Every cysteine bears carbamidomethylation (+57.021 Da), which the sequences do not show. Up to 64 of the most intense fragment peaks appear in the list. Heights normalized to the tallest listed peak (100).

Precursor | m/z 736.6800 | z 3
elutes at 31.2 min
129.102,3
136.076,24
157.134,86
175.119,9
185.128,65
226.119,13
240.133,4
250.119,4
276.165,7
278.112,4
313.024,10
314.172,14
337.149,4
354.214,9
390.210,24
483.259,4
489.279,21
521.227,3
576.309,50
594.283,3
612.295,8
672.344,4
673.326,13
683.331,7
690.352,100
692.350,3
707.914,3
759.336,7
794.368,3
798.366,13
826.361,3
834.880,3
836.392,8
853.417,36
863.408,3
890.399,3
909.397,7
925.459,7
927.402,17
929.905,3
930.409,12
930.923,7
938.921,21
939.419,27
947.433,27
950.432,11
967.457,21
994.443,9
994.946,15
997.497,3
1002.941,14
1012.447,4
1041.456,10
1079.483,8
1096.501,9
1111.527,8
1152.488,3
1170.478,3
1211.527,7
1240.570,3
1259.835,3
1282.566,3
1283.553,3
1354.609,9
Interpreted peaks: 690.352 y6 | 157.134 a2 | 185.128 b2 | 576.309 y5 | 853.417 y7 | 947.433 y16(2+) | 939.419 y16-NH3(2+)+i | 136.076 Imm-Y | 390.210 y3 | 489.279 y4 | 938.921 y16-NH3(2+) | 967.457 y8 | 1002.941 y17-H2O(2+) | 314.172 b3 | 226.119 internal PQ | 673.326 y6-NH3 | 950.432 y8-NH3 | 175.119 y1 | 1354.609 b12 | 1096.501 y9 | 354.214 internal PQK | 1111.527 b10 | 1079.483 y9-NH3 | 836.392 y7-NH3 | 612.295 internal PQKEE | 683.331 internal PQKEEA | 276.165 y2 | 925.459 b8 | 1211.527 y10 | 759.336 b13(2+) | 483.259 internal EPQK | 250.119 internal NY-CO | 672.344 y6-H2O | 278.112 internal NY | 834.880 y14(2+) | 1240.570 b11 | 1282.566 y11 | 890.399 y15-NH3(2+) | 826.361 y14-NH3(2+)
Candidates, best first:
#1 AIEPQKEEADENYNSVNTR at M+1 (90%)
Modified residues: none
Chemical formula: C91H143N27O37
Theoretical neutral mass: 2206.0138 Da
Explained intensity: 82%
Bond coverage: 14 of 18
Protein match: Syntaxin-4 (STX4, Q12846)
Protein positions: 103-121
Protein's organism: Homo sapiens
Precursor neutral mass: 2207.018 Da (M+1 peak)
Order not shown by the fragments: A1-I2, P4-Q5, K6-E8

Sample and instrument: The sample derives from Homo sapiens. Peptides were produced with trypsin as the protease. The experiment used HCD for fragmentation.